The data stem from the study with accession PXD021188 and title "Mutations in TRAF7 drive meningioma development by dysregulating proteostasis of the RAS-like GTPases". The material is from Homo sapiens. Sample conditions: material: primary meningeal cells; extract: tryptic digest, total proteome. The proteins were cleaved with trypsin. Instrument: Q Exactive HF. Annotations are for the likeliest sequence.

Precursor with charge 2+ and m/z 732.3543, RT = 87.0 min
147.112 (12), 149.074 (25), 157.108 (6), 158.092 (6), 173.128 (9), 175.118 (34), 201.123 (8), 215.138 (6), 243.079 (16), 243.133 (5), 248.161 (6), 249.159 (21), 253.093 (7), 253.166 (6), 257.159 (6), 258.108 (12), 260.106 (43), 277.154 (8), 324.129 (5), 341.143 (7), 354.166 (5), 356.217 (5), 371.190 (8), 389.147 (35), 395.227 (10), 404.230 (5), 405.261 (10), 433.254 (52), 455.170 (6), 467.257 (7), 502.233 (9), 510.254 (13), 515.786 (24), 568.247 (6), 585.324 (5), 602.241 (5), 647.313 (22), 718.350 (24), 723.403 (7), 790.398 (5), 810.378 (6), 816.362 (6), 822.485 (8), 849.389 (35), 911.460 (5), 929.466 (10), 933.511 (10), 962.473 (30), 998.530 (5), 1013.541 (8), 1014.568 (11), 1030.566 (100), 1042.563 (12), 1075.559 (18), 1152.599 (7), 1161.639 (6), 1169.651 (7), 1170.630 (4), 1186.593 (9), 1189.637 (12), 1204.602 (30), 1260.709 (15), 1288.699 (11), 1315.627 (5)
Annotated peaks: 147.112 [y1], 243.079 [b2-NH3], 248.161 [y2], 260.106 [b2], 324.129 [AHD internal], 356.217 [ELL internal], 371.190 [QEL internal], 389.147 [b3], 395.227 [y3], 455.170 [MAHD internal], 502.233 [b4], 510.254 [y4], 647.313 [y5], 718.350 [y6], 849.389 [y7], 962.473 [y8], 1075.559 [y9], 1186.593 [y10-H2O], 1204.602 [y10], 1315.627 [y11-NH3]
Candidates:
1. MQELLMAHDFTK: secure
Modified residues: none | Precursor error: -0.6 ppm | Explained intensity: 39% | Protein match: EH domain-containing protein 2 (EHD2, Q9NZN4) | Location: 359-370 | Observed mass: 1462.694 Da | Residues the ladder does not order: M1-Q2
Likely interfering peptide: YLRPPNTSLFVR (2+, m/z 731.91): 175.118 [y1], 277.154 [b2], 433.254 [b3], 933.511 [y8], 1030.566 [y9], 1042.563 [b9], 1189.637 [b10], 1288.699 [b11]